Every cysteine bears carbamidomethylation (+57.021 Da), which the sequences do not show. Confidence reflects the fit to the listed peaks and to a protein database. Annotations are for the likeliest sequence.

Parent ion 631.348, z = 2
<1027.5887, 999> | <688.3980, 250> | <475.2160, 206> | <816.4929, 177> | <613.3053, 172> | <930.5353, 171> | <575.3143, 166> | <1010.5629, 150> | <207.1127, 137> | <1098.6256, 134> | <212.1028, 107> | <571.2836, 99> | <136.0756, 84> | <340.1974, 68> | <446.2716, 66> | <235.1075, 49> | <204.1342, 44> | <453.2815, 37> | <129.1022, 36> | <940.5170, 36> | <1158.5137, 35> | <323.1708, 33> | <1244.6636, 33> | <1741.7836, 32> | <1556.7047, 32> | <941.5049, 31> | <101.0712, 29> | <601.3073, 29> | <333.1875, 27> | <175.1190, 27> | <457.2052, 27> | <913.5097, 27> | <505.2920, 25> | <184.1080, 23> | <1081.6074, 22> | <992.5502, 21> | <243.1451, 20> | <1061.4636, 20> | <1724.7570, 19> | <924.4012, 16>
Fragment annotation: y1 at 175.1190, y3 at 333.1875, y4 at 446.2716, y5 at 575.3143, y6 at 688.3980, y7 at 816.4929, y8 at 930.5353, y9 at 1027.5887, y10 at 1098.6256, b2 at 235.1075, y8-NH3 at 913.5097, y9-NH3 at 1010.5629, y9-H2O 2+ at 505.2920, y10-NH3 at 1081.6074, a2 at 207.1127, int PN-CO at 184.1080, int PN at 212.1028, int NK at 243.1451, int PNK at 340.1974, int PNKL at 453.2815, immonium Y at 136.0756
Proposed peptides:
  YAPNKLELASR (almost certain)
Monoisotopic mass: 1260.6826 Da
Intensity explained: 74%
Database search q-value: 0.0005
From protein: Fumarate reductase flavoprotein subunit (frdA, A0A2K5AQ17)
Protein positions: 279-289
Taxon: Candidatus Nitrosocaldus
Observed mass: 1260.681 Da
Order taken from the database: A9-S10

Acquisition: The sample was sourced from Candidatus Nitrosocaldus cavascurensis. Experimental condition: material: cell membrane fraction; medium: freshwater medium with 1 mM ammonium chloride and 1 mM pyruvate; setting: bioreactor batch culture at 68 °C, pH 7.0; extract: n-dodecyl-beta-D-maltoside solubilized membrane proteins, blue-native PAGE gel bands. The protein sample was treated with trypsin for digestion. MS instrument: Q Exactive HF. These are deconvoluted peaks, so an ion of higher charge, the precursor included, can appear at its 1+ m/z.